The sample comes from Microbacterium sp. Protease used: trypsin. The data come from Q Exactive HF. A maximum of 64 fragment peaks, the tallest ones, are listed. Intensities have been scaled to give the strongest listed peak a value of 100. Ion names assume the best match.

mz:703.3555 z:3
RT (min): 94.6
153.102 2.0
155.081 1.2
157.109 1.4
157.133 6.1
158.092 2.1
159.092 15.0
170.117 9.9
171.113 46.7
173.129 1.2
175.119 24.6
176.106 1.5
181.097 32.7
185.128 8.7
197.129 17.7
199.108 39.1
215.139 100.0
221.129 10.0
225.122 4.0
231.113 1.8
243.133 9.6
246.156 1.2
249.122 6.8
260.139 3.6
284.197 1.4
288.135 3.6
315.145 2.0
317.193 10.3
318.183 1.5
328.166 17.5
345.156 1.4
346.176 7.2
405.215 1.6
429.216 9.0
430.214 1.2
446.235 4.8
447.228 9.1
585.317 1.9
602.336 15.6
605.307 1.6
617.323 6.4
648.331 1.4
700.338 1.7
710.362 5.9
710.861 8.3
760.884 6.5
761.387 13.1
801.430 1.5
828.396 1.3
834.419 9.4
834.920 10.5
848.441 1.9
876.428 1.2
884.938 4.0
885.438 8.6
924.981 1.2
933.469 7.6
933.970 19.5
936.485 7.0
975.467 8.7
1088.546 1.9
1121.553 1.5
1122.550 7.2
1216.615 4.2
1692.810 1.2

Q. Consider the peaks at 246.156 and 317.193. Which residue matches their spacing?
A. The peaks are 71.037 apart, matching alanine (A) with residue mass 71.037.

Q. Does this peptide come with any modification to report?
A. No, there is none to report.

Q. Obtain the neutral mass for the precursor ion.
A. Mass (neutral) 2107.045 Da, computed as (m/z − 1.00728) × 3.

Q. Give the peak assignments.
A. 175.12 [y1 +R]; 246.16 [y2 +A]; 317.19 [y3 +A]; 446.24 [y4 +E]; 602.34 [y5 +R]; 617.32 [y11++]; 710.36 [y12++ +W]; 760.88 [y13++ +T]; 834.42 [y14++ +F]; 884.94 [y15++ +T]; 933.47 [y16++ +P]; 243.13 [b2 +EI]; 157.11 [y1-H2O]; 158.09 [y1-NH3]; 585.32 [y5-NH3]; 700.34 [y6-NH3]; 828.40 [y7-NH3]; 975.47 [y8-NH3]; 1088.55 [y9-NH3]; 1216.62 [y11-NH3]; 876.43 [y15-NH3++]; 225.12 [b2-H2O]; 215.14 [a2]; 157.13 [int(AI-CO)]; 171.11 [int(PT-CO)]; 181.10 [int(PT-H2O)]; 185.13 [int(AI)]; 199.11 [int(PT)]; 221.13 [int(TF-CO)]; 231.11 [int(TF-H2O)]; 249.12 [int(TF)]; 260.14 [int(TW-CO)]; 288.14 [int(TW)]; 315.15 [int(WGA)]; 328.17 [int(PTF-H2O)]; 345.16 [int(TWG)]; 346.18 [int(PTF)]; 159.09 [immonium W]; 710.86 [y12++ isotope]; 834.92 [y14++ isotope]

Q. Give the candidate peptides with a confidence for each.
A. EIPTFTWGAIFQDREAAR (0.99)

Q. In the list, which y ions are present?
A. y1, y2, y3, y4, y5, y11, y12, y13, y14, y15 and y16.